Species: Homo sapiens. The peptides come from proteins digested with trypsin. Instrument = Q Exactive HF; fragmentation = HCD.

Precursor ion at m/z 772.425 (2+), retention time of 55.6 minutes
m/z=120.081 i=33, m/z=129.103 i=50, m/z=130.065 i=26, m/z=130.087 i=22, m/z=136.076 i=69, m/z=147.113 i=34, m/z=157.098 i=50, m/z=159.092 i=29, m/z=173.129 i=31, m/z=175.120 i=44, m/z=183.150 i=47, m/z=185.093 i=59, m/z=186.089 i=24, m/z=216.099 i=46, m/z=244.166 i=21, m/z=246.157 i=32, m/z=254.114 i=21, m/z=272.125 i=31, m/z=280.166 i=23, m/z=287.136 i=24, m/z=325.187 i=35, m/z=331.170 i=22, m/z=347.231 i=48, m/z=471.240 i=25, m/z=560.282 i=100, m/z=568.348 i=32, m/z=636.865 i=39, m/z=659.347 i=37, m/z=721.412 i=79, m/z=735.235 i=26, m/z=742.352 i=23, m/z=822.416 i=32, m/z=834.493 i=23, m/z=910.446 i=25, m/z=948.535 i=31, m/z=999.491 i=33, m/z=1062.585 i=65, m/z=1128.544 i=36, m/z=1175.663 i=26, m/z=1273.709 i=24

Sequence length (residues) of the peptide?
Its length is 15 residues.

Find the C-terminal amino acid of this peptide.
Lysine (K)

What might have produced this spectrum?
SPSPLNNISSTVTVK
Conf.: 0.99

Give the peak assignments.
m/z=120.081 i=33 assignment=none, m/z=129.103 i=50 assignment=y1-H2O, m/z=130.065 i=26 assignment=none, m/z=130.087 i=22 assignment=y1-NH3, m/z=136.076 i=69 assignment=none, m/z=147.113 i=34 assignment=y1, m/z=157.098 i=50 assignment=a2, m/z=159.092 i=29 assignment=none, m/z=173.129 i=31 assignment=none, m/z=175.120 i=44 assignment=none, m/z=183.150 i=47 assignment=none, m/z=185.093 i=59 assignment=b2, m/z=186.089 i=24 assignment=none, m/z=216.099 i=46 assignment=none, m/z=244.166 i=21 assignment=none, m/z=246.157 i=32 assignment=none, m/z=254.114 i=21 assignment=b3-H2O, m/z=272.125 i=31 assignment=b3, m/z=280.166 i=23 assignment=none, m/z=287.136 i=24 assignment=none, m/z=325.187 i=35 assignment=int(PLN), m/z=331.170 i=22 assignment=none, m/z=347.231 i=48 assignment=y3, m/z=471.240 i=25 assignment=none, m/z=560.282 i=100 assignment=none, m/z=568.348 i=32 assignment=none, m/z=636.865 i=39 assignment=y12++, m/z=659.347 i=37 assignment=none, m/z=721.412 i=79 assignment=y7, m/z=735.235 i=26 assignment=none, m/z=742.352 i=23 assignment=none, m/z=822.416 i=32 assignment=none, m/z=834.493 i=23 assignment=y8, m/z=910.446 i=25 assignment=none, m/z=948.535 i=31 assignment=y9, m/z=999.491 i=33 assignment=none, m/z=1062.585 i=65 assignment=y10, m/z=1128.544 i=36 assignment=none, m/z=1175.663 i=26 assignment=y11, m/z=1273.709 i=24 assignment=none

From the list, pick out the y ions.
y1, y3, y7, y8, y9, y10, y11 and y12.